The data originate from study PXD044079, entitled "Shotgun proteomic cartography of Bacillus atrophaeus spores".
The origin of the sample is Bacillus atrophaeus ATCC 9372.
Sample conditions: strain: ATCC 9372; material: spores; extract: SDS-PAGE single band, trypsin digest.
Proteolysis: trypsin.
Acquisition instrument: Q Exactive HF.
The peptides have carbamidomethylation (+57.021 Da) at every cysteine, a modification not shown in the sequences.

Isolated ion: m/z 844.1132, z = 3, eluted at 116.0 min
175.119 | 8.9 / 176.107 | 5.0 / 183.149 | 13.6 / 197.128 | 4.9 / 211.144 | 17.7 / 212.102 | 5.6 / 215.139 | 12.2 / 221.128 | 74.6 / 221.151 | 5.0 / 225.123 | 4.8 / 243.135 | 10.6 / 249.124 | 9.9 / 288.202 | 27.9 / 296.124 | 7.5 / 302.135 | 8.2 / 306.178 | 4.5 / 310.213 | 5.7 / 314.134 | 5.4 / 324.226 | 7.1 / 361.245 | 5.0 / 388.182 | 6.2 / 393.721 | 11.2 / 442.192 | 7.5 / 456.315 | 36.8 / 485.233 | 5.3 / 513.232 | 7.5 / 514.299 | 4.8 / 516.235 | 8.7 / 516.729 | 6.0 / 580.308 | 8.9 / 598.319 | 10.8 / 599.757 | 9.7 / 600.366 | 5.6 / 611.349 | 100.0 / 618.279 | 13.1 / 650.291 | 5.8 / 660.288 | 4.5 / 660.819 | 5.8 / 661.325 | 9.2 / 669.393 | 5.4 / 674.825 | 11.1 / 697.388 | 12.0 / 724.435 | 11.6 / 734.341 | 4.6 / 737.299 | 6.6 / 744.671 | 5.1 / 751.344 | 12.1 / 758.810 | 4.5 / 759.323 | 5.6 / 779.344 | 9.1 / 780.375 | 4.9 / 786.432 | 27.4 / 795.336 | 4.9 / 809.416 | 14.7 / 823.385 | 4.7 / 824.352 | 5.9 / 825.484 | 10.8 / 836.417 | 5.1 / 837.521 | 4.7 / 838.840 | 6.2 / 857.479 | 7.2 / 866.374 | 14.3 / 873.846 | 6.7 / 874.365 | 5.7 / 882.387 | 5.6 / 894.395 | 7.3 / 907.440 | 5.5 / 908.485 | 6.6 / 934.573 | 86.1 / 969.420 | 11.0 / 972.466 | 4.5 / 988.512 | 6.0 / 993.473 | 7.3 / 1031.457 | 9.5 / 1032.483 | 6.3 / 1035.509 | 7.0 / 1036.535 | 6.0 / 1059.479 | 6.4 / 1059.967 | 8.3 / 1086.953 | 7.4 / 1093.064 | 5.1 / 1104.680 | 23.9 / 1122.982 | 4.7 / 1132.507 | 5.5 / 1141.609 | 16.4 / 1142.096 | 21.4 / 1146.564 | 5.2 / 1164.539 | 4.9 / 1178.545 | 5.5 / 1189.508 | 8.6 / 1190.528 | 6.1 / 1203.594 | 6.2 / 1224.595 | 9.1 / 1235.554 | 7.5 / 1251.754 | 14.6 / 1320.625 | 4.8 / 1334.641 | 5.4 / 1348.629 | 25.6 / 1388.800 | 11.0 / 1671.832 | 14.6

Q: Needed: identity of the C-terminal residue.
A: It is arginine (R).

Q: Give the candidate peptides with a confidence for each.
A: TFPSEQAFYAHFGLPLIPPEIR (confident, 99%)

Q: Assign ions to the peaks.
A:
  175.119 y1
  221.128 a2
  249.124 b2
  288.202 y2
  296.124 internal-PSE-H2O
  306.178 y5²⁺
  314.134 internal-PSE
  324.226 internal-LPL
  442.192 internal-PSEQ
  513.232 internal-PSEQA
  514.299 y4
  611.349 y5
  724.435 y6
  837.521 y7
  934.573 y8
  1093.064 y19²⁺
  1104.680 y10
  1141.609 y20²⁺
  1251.754 y11
  1388.800 y12

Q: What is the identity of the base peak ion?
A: m/z 611.349 is assigned as y5, that is, the last 5 residues (PPEIR), charge 1+.

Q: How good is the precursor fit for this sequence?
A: The theoretical m/z is 844.1092, which gives an error of +4.8 ppm.